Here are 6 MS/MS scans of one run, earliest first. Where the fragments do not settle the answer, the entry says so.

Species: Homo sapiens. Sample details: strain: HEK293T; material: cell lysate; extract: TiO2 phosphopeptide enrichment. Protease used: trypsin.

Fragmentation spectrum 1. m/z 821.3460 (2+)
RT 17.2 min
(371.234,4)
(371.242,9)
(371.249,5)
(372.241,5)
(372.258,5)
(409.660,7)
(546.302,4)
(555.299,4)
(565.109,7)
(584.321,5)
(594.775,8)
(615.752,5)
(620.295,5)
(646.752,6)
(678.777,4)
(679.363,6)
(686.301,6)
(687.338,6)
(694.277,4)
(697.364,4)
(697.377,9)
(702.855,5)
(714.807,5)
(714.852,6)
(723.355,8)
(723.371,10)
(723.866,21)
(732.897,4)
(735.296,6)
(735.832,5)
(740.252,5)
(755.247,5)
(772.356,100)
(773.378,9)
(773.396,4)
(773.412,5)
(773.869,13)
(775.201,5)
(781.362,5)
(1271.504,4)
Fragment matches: 371.242: y3, 594.775: y11++, 735.296: y13++, 775.201: b7, 686.301: y13-H3PO4++, 772.356: precursor-H3PO4++
Possible peptides: {"TANS(ph)PGS(ph)GARPDPVR": 0.85}
Precursor error: +4.0 ppm; Matched intensity: 39%

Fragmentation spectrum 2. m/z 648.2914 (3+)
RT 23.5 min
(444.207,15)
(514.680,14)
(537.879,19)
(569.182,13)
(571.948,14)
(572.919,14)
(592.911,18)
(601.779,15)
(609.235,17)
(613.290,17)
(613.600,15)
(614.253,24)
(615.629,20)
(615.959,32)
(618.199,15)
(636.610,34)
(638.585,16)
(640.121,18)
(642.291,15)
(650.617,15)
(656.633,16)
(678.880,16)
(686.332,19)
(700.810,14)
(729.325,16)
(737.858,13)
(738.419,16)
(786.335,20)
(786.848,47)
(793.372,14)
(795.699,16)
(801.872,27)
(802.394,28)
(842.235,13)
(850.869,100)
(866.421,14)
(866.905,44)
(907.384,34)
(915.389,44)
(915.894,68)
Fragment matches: 729.325: y12++, 850.869: y14++, 915.389: y15++, 686.332: b6, 444.207: y4-H2O, 801.872: y14-H3PO4++, 615.629: precursor-H3PO4+++, 642.291: precursor-H2O+++, 615.959: precursor-H3PO4+++ 13C, 915.894: y15++ 13C
Possible peptides: {"IEENSLKEEES(ph)IEGEK": 0.85}
Precursor error: +3.5 ppm; Matched intensity: 38%

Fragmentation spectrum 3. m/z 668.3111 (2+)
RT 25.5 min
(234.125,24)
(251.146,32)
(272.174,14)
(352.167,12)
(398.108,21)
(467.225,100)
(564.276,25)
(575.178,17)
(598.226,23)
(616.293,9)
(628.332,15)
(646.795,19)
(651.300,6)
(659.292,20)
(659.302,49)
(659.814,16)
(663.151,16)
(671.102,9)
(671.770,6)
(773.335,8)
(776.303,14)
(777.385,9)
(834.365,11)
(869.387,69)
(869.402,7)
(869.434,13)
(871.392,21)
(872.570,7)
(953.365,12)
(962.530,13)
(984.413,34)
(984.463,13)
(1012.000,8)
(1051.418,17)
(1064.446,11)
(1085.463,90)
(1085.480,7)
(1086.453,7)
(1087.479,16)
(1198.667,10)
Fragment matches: 272.174: y2, 869.387: y7, 984.413: y8, 1085.463: y9, 251.146: b2, 467.225: b4, 564.276: b5, 651.300: b6, 1064.446: b9, 659.302: precursor-H2O++, 598.226: int PSY(ph)GI
Possible peptides: {"HLTDPSY(ph)GIPR": 0.99}
Precursor error: +4.2 ppm; Matched intensity: 55%

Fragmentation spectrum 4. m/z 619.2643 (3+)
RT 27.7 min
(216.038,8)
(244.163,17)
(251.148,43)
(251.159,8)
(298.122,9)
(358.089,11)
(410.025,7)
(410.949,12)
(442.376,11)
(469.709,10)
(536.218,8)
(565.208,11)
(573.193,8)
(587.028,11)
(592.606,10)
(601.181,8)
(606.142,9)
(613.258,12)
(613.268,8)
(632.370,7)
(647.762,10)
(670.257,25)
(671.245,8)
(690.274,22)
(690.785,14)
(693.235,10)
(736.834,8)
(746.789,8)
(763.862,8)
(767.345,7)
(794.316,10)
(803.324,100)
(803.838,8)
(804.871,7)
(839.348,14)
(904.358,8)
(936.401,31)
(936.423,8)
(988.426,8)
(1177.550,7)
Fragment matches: 244.163: y2, 839.348: y6, 936.401: y7, 690.274: y10++, 803.324: y12++, 251.148: b2, 794.316: y12-H2O++, 613.258: precursor-H2O+++, 573.193: int ESLY(ph), 693.235: int PHTY(ph)N
Possible peptides: {"HLPESLY(ph)PHTY(ph)NPK": 0.85, "HLPES(ph)LYPHTY(ph)NPK": 0.05}
Precursor error: -1.7 ppm; Matched intensity: 49%

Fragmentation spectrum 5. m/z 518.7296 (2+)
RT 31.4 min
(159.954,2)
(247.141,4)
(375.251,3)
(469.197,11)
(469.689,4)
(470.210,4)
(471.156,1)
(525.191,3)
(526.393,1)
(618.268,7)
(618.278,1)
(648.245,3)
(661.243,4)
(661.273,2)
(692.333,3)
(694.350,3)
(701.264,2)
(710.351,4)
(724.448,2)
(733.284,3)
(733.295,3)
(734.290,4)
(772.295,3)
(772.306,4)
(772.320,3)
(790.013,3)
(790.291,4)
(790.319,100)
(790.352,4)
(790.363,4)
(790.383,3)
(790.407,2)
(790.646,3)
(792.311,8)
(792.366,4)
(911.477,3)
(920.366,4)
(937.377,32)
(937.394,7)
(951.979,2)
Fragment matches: 618.268: y4, 733.295: y5, 790.319: y6, 937.377: y7, 469.197: y7++, 772.306: y6-H2O, 920.366: y7-NH3
Possible peptides: {"VFGDY(ph)LSR": 0.95}
Precursor error: +1.9 ppm; Matched intensity: 60%

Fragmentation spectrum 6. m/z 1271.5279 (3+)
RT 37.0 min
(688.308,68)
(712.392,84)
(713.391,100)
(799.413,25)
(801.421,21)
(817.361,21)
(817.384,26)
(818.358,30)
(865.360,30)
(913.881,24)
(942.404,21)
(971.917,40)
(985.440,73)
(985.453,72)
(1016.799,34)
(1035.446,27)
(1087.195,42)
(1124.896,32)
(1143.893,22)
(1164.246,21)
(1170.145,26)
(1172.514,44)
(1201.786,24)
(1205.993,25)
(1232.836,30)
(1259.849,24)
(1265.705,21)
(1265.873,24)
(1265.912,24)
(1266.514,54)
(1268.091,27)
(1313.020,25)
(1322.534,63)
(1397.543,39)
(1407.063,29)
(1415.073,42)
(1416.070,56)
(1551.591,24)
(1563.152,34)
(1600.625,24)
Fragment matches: 688.308: y6, 817.361: y7, 985.453: y9, 1205.993: y24++, 712.392: b6, 799.413: b7, 1265.873: precursor-NH3+++
Possible peptides: {"QLEDILSTY(ph)C(cam)VDNNQGGPGEDGAQGEPAEPEDAEK": 0.55}